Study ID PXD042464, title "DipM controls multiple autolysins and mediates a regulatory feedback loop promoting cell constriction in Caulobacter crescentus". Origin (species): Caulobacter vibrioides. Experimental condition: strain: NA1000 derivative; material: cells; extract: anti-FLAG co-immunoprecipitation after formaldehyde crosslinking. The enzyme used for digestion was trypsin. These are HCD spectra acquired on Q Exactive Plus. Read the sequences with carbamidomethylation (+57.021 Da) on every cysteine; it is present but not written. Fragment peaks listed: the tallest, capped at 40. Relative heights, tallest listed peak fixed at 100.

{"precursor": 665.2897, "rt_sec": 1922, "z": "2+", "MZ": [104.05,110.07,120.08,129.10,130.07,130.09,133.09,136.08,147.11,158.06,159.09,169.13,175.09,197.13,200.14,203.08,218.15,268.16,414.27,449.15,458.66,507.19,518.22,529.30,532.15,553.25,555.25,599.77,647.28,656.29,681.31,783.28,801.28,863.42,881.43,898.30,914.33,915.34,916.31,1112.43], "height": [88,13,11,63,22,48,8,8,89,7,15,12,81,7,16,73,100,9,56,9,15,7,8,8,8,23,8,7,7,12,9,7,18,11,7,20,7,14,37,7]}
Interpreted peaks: y1 +K = 147.11, y2 +A = 218.15, y4 +PV = 414.27, y5 +D(al) = 553.25, y6 +Q = 681.31, y8 +SL = 881.43, y11++ +AMD = 599.77, b2 +MA = 203.08, b4 +MD = 449.15, b8 = 916.31, b10 +PV = 1112.43, y1-H2O = 129.10, y1-NH3 = 130.09, y2-H2O = 200.14, y8-H2O = 863.42, y10-H2O++ = 555.25, b8-H2O = 898.30, a2 = 175.09, precursor-H2O++ = 656.29, int PV-CO = 169.13, int PV = 197.13, int PVA = 268.16, imm M = 104.05
Top hit: MAMDSLQDPVAK and an aluminium ion in place of three protons (+23.958 Da), position not fixed by the fragments (0.90)
From protein: Soluble lytic murein transglycosylase SdpA (sdpA, A0A0H3C7P1); Neutral mass: 1328.565 Da